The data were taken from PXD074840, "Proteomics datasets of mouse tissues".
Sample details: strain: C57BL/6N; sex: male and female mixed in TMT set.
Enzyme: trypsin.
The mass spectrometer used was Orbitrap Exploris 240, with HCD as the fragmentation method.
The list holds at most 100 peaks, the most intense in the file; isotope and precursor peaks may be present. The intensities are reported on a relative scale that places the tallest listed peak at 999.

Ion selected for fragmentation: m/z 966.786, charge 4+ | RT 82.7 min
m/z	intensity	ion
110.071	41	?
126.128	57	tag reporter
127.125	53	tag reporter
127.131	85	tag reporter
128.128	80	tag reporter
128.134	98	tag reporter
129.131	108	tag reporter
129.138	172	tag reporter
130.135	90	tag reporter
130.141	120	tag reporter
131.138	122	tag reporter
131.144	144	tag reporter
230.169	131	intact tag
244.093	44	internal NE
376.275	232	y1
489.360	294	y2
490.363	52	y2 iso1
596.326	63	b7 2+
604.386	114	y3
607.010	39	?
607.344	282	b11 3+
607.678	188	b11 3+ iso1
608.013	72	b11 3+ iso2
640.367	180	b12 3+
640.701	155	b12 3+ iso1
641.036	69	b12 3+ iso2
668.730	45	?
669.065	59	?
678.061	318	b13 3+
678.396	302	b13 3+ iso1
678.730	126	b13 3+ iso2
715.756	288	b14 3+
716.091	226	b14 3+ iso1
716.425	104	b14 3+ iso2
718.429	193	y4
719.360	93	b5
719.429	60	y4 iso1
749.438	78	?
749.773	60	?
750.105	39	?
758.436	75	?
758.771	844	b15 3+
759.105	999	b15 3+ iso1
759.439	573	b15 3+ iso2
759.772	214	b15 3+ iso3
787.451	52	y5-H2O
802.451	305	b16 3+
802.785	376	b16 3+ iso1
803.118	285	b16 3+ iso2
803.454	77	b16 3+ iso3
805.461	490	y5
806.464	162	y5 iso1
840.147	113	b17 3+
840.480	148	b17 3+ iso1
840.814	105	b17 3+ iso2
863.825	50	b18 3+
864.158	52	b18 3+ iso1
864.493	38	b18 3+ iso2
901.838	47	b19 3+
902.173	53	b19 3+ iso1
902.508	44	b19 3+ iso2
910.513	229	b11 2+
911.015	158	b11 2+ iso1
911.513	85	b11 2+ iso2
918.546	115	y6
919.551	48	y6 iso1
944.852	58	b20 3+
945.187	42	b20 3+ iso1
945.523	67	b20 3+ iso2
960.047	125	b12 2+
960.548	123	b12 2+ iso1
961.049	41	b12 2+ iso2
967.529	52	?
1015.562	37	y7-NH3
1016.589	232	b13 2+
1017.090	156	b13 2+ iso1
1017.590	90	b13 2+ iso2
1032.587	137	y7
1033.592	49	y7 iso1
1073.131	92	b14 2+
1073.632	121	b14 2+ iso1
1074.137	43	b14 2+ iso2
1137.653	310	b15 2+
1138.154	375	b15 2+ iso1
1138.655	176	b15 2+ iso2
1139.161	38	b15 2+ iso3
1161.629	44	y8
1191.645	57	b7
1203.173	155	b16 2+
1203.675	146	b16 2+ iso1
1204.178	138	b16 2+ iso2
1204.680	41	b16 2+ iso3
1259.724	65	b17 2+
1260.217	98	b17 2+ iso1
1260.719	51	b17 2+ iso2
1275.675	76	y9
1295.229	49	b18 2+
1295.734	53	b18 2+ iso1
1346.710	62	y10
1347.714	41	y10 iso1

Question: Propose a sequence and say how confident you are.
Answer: (tmt)-MSVGDK(tmt)DK(tmt)GVDVIIEMLANENLSNDLK(tmt)
Estimated confidence: confident, 99%
Next best: none